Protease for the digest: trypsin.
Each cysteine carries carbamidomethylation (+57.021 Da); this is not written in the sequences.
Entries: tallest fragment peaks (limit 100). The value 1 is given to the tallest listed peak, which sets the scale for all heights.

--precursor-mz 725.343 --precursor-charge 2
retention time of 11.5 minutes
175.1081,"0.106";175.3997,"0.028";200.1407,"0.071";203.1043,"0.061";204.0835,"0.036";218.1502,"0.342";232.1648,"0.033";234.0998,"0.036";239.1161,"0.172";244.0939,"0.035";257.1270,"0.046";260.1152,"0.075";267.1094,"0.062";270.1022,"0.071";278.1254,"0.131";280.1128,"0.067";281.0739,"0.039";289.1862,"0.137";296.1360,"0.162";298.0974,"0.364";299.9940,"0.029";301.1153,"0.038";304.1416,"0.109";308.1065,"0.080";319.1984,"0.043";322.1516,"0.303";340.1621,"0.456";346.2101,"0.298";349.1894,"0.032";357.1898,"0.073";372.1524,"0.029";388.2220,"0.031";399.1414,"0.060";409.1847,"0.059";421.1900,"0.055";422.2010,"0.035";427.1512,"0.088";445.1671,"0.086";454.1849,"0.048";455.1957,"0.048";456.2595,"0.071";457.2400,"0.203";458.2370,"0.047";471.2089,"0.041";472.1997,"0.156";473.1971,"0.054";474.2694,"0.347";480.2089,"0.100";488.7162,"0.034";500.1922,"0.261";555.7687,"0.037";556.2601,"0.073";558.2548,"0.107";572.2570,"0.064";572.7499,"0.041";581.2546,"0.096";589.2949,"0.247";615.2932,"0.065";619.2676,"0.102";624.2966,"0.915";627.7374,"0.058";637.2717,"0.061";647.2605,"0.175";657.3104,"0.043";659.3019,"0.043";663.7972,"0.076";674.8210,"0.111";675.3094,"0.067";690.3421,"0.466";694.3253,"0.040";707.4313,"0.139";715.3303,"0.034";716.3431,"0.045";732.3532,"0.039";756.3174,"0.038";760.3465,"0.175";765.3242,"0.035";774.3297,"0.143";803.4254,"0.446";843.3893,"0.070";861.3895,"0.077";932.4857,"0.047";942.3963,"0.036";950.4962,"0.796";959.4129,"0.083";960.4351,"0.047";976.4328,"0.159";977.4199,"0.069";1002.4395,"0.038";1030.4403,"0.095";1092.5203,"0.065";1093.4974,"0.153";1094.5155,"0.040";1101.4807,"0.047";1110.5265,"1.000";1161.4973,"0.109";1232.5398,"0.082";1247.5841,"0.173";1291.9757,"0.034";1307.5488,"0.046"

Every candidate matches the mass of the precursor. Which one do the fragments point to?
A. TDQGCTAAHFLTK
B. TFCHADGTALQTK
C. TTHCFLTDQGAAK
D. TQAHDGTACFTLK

Answer: C
Series b and y, matched ions: 1 for A, 1 for B, 23 for C and 1 for D.

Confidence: 0.99
Annotated peaks:
175.1081,a2
200.1407,y2-H2O
203.1043,b2
218.1502,y2
239.1161,internal-TH
244.0939,internal-DQ
257.1270,internal-QGA
270.1022,internal-HC-CO
280.1128,internal-CF-CO
289.1862,y3
298.0974,internal-HC
301.1153,internal-DQG
308.1065,internal-CF
322.1516,b3-H2O
340.1621,b3
346.2101,y4
372.1524,internal-DQGA
421.1900,internal-CFL
445.1671,internal-HCF
457.2400,y5-NH3
472.1997,a4
474.2694,y5
488.7162,b8²⁺
500.1922,b4
555.7687,y10²⁺
581.2546,b10²⁺
589.2949,y6
615.2932,y11-H2O²⁺
619.2676,a5
624.2966,y11²⁺
647.2605,b5
674.8210,y12²⁺
690.3421,y7
716.3431,precursor-H2O²⁺
732.3532,a6
760.3465,b6
803.4254,y8
843.3893,b7-H2O
861.3895,b7
932.4857,y9-H2O
950.4962,y9
1092.5203,y10-H2O
1093.4974,y10-NH3
1110.5265,y10
1161.4973,b10
1232.5398,b11
1247.5841,y11